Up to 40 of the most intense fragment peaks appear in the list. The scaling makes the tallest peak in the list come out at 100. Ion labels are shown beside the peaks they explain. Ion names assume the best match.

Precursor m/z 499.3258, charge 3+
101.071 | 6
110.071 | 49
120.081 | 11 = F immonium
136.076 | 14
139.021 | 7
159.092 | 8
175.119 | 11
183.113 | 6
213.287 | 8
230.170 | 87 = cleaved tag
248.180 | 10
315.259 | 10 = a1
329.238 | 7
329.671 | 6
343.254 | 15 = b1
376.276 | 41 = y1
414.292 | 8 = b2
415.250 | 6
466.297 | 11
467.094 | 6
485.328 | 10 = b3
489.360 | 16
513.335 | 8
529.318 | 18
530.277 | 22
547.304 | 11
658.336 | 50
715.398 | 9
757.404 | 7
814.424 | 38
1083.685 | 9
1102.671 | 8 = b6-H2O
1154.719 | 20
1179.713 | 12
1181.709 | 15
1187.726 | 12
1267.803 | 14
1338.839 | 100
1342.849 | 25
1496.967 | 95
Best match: (+229.16)-LAAFMK(+229.16)K(+229.16) (0.90)
Modifications: a TMT 6/10/11-plex tag on the N-terminus, a TMT 6/10/11-plex tag on K6 and a TMT 6/10/11-plex tag on K7
Calculated mass: 1494.9565 Da
Precursor error: -0.6 ppm
Matched intensity: 23%
Cleavages seen: 4 of 6
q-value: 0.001
From protein: Phosphoserine aminotransferase (PSAT1, Q9Y617)
Residues: 357-363
Neutral mass: 1494.956 Da
Order taken from the database: F4-K6

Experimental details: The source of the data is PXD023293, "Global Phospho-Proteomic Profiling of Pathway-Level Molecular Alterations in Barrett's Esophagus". Derived from Homo sapiens. The sample: material: esophageal biopsy; multiplexed: Barrett's esophagus, paired adjacent normal and non-Barrett's control biopsies. Protease used: trypsin. The spectra were recorded on Q Exactive HF-X. These are deconvoluted peaks, so an ion of higher charge, the precursor included, can appear at its 1+ m/z.